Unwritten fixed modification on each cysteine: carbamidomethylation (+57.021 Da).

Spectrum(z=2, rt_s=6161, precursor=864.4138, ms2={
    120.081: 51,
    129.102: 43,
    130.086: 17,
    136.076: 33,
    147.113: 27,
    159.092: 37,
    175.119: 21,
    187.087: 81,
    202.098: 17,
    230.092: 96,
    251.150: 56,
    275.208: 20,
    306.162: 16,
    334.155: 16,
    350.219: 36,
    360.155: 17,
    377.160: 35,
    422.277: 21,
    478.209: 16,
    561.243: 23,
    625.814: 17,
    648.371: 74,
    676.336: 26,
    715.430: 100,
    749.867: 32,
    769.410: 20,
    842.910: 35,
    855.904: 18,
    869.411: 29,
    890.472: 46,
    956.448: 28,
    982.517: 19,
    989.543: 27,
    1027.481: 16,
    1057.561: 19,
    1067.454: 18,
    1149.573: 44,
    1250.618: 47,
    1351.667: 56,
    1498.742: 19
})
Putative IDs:
1. [+43.0058]-WFTTCVNQPEFKK (very likely)
PTMs: carbamylation on the N-terminus
Molecular formula: C79H114N20O22S
Calculated monoisotopic mass: 1726.8137 Da
Share of listed intensity explained: 59%
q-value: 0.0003
Source protein: Elongation factor 1-gamma (NEMVEDRAFT_v1g178546, A7RIW1)
Protein positions: 186-198
Taxon: Nematostella vectensis
Measured neutral mass: 1726.813 Da
Order not shown by the fragments: N7-Q8, P9-E10
What each peak is: 147.113 y1 +K | 275.208 y2 +K | 422.277 y3 +F | 648.371 y5 +PE | 890.472 y7 +NQ | 989.543 y8 +V | 1149.573 y9 +C | 1250.618 y10 +T | 625.814 y10^2 | 1351.667 y11 +T | 676.336 y11^2 | 1498.742 y12 +F | 749.867 y12^2 | 230.092 b1 +[+43.0058]-W | 377.160 b2 +F | 478.209 b3 +T | 129.102 y1-18 | 130.086 y1-17 | 561.243 b4-18 | 202.098 a1 | 855.904 precursor-17^2 | 120.081 imm. F | 159.092 imm. W

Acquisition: Derived from Nematostella vectensis. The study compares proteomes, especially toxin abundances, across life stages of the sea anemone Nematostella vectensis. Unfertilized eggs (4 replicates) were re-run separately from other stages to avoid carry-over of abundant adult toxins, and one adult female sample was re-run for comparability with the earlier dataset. Digestion protease: trypsin. Spectra from Q Exactive, fragmentation method HCD.